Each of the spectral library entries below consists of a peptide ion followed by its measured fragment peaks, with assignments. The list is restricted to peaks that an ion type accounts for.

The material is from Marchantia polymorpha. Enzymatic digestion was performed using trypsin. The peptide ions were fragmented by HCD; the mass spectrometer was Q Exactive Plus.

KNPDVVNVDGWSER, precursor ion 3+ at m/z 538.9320
159.091 = 18 imm. W
175.119 = 28 y1
185.092 = 6 PD-CO internal
186.123 = 18 VN-CO internal
187.108 = 10 DV-CO internal
213.086 = 12 PD internal
214.118 = 22 VN internal
215.102 = 6 DV internal
226.118 = 6 b2-NH3
243.143 = 7 b2
304.160 = 8 y2
312.154 = 18 PDV internal
374.166 = 6 y3-NH3
391.192 = 42 y3
426.196 = 11 NPDV internal
455.221 = 9 b4
525.264 = 8 PDVVN internal
537.266 = 15 b5-NH3
554.292 = 75 b5
577.276 = 22 y4
634.293 = 91 y5
636.335 = 9 b6-NH3
653.360 = 29 b6
731.307 = 10 y6-H2O
749.318 = 100 y6
767.403 = 42 b7
830.371 = 6 y7-H2O
848.386 = 21 y7
944.417 = 6 y8-H2O
945.405 = 6 y8-NH3
962.429 = 21 y8
Estimated confidence: 0.99

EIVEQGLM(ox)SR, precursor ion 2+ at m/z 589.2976
101.072 = 9 imm. Q
102.055 = 22 a1
158.092 = 7 y1-NH3
175.118 = 18 y1
201.123 = 18 VE-CO internal
211.105 = 6 VE-H2O internal
215.139 = 100 a2
225.123 = 11 b2-H2O
229.116 = 24 VE internal
243.133 = 60 b2
262.150 = 20 y2
324.190 = 17 b3-H2O
342.201 = 7 b3
345.175 = 10 y6-H2O++
345.668 = 6 y6-NH3++
354.178 = 10 y6++
409.185 = 15 y3
458.269 = 5 y4-CH4SO
515.289 = 20 y5-CH4SO
579.290 = 55 y5
643.350 = 21 y6-CH4SO
690.321 = 9 y6-NH3
707.350 = 51 y6
772.391 = 36 y7-CH4SO
818.374 = 11 y7-H2O
819.367 = 6 y7-NH3
836.388 = 50 y7
871.460 = 27 y8-CH4SO
935.459 = 38 y8
Estimated confidence: 0.99

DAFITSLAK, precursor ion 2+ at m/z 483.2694
120.081 = 100 imm. F
129.102 = 5 y1-H2O
147.112 = 6 y1
159.076 = 33 a2
187.071 = 14 b2
191.117 = 2 AF-CO internal
201.123 = 3 y2-NH3
218.150 = 7 y2
219.113 = 2 AF internal
233.164 = 15 FI-CO internal
261.158 = 4 FI internal
284.160 = 4 ITS-H2O internal
302.172 = 4 ITS internal
331.234 = 4 y3
334.140 = 8 b3
373.208 = 3 TSLA internal
381.229 = 2 y7-H2O++
418.265 = 6 y4
519.313 = 34 y5
632.397 = 27 y6
779.463 = 19 y7
Estimated confidence: 0.99

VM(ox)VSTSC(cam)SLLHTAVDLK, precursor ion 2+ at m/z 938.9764
129.102 = 23 y1-H2O
130.086 = 7 y1-NH3
147.113 = 18 y1
183.113 = 7 b2-CH4SO
247.111 = 83 b2
260.197 = 56 y2
282.181 = 5 b3-CH4SO
346.178 = 34 b3
375.223 = 26 y3
415.200 = 7 b4-H2O
433.214 = 9 b4
474.294 = 8 y4
545.328 = 14 y5
646.376 = 19 y6
722.876 = 10 y13++
766.392 = 15 y14++
783.433 = 26 y7
815.925 = 38 y15++
857.440 = 9 y16-CH4SO++
889.438 = 14 y16++
896.519 = 15 y8
906.980 = 100 precursor-CH4SO++
929.979 = 19 precursor-H2O++
930.466 = 9 precursor-NH3++
1009.607 = 10 y9
1094.526 = 6 b10
1096.632 = 15 y10
1231.582 = 9 b11
1256.663 = 17 y11
1343.702 = 26 y12
1403.670 = 6 b13
1444.748 = 26 y13
1502.739 = 7 b14
1531.769 = 36 y14
1553.755 = 9 b15-CH4SO
1617.772 = 17 b15
1630.844 = 32 y15
Estimated confidence: 0.99

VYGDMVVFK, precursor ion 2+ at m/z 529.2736
104.053 = 6 imm. M
120.081 = 11 imm. F
129.102 = 35 y1-H2O
130.086 = 17 y1-NH3
136.076 = 100 imm. Y
147.113 = 27 y1
171.149 = 37 VV-CO internal
199.143 = 9 VV internal
231.115 = 4 MV internal
235.143 = 70 a2
263.138 = 10 b2
294.181 = 20 y2
304.095 = 13 GDM internal
330.186 = 4 MVV internal
336.118 = 4 YGD internal
346.142 = 3 DMV internal
393.248 = 18 y3
403.164 = 23 GDMV internal
492.318 = 5 y4
538.229 = 4 a5
566.225 = 6 b5
623.362 = 9 y5
738.379 = 5 y6
795.406 = 51 y7
958.468 = 22 y8
Estimated confidence: 0.99

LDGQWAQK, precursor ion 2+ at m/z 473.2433
101.071 = 16 imm. Q
129.102 = 31 y1-H2O
130.086 = 19 y1-NH3
147.113 = 31 y1
159.091 = 13 imm. W
186.087 = 12 GQ internal
200.102 = 6 AQ internal
201.123 = 58 a2
229.117 = 50 b2
257.160 = 17 y2-H2O
258.122 = 4 WA internal
258.145 = 24 a3
275.171 = 26 y2
286.139 = 5 b3
301.114 = 20 DGQ internal
329.182 = 4 y3-NH3
346.208 = 37 y3
372.164 = 12 GQW internal
386.182 = 10 QWA internal
487.190 = 8 DGQW internal
515.260 = 5 y4-NH3
532.287 = 46 y4
643.316 = 5 y5-NH3
700.337 = 11 y6-NH3
717.366 = 92 y6
814.379 = 11 y7-H2O
815.369 = 13 y7-NH3
832.393 = 100 y7
Estimated confidence: 0.99